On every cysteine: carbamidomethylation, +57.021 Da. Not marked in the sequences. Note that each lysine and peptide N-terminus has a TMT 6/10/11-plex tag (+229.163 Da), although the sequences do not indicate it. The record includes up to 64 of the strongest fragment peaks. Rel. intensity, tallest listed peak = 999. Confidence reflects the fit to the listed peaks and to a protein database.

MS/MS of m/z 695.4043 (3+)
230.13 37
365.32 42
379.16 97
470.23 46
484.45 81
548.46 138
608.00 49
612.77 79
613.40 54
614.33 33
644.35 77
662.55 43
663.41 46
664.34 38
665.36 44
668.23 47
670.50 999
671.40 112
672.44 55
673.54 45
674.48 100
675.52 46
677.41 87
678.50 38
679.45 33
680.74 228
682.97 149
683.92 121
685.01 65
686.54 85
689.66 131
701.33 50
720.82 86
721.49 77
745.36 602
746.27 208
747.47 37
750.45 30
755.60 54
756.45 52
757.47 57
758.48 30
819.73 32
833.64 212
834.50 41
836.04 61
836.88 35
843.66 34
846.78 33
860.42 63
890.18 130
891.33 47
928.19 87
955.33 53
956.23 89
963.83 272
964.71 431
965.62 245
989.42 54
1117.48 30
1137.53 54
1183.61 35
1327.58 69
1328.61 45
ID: GLKPLQEDTPQLMR
Estimated probability: 99%
Modified residues: only the fixed ones
Mass error: +2.2 ppm
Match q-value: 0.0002
From protein: Ras association domain-containing protein 2 (RASSF2, P50749)
Residues whose order the peaks leave open: G1-K3, P4-L5, P10-Q11, M13-R14
Fragment ions:
670.50  b8²⁺
745.36  y6
833.64  b11²⁺
746.27  y6 isotope
548.46  b6²⁺
689.66  precursor-H2O³⁺
890.18  b12²⁺
379.16  b3²⁺
720.82  b9²⁺
484.45  b5²⁺
644.35  y5
1327.58  y11
860.42  y7
757.47  b3
989.42  y8
1328.61  y11 isotope
1117.48  y9
758.48  b3 isotope

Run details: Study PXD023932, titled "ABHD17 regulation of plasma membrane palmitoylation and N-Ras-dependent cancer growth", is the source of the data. The biological source of the sample is Homo sapiens. Recorded for this sample: strain: OCI-AML3; material: cells. enzyme=trypsin. For these spectra the fragmentation method was CID. The fragment scans are low resolution (about ±0.5 m/z).